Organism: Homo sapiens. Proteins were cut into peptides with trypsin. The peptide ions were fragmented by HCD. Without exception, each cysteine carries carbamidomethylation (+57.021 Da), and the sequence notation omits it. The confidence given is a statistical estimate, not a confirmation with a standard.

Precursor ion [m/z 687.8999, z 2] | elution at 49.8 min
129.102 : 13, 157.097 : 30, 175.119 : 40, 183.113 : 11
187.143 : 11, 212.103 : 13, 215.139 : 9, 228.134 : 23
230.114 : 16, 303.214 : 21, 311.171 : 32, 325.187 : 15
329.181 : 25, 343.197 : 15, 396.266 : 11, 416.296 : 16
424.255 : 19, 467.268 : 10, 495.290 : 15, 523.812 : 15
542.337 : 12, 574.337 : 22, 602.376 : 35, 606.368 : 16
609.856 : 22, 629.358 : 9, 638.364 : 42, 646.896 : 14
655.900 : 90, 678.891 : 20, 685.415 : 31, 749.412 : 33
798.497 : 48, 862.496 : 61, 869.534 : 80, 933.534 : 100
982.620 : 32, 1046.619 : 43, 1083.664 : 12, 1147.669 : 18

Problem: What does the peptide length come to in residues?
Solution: The peptide has 12 residues.

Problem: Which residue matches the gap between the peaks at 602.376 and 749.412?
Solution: A difference of 147.036 is observed; it matches methionine (M) with oxidation, residue mass 147.035.

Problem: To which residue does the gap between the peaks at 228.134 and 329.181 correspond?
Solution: Gap: 101.047 | Match: threonine (T) | Residue mass: 101.048

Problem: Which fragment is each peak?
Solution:
175.119: y1
303.214: y2
416.296: y3
602.376: y4
749.412: y5
862.496: y6
933.534: y7
467.268: y7++
1046.619: y8
523.812: y8++
1147.669: y9
574.337: y9++
609.856: y10++
638.364: y11++
157.097: b2
228.134: b3
329.181: b4
685.415: y5-CH4SO
798.497: y6-CH4SO
869.534: y7-CH4SO
982.620: y8-CH4SO
1083.664: y9-CH4SO
542.337: y9-CH4SO++
606.368: y11-CH4SO++
629.358: y11-H2O++
311.171: b4-H2O
424.255: b5-H2O
495.290: b6-H2O
129.102: a2
655.900: precursor-CH4SO++
678.891: precursor-H2O++
187.143: TL-CO internal
212.103: GAT-H2O internal
215.139: TL internal
230.114: GAT internal
343.197: GATL internal

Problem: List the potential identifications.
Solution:
1. VGATLALM[Oxidation]WLKR (confidence 99%)

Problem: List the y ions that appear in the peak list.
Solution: y1, y2, y3, y4, y5, y6, y7, y8, y9, y10 and y11.

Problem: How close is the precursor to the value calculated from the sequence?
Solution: Error in ppm: -0.1 (calculated m/z 687.8999).

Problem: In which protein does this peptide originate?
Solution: Glycolipid transfer protein (GLTP, Q9NZD2), residues 88 to 99.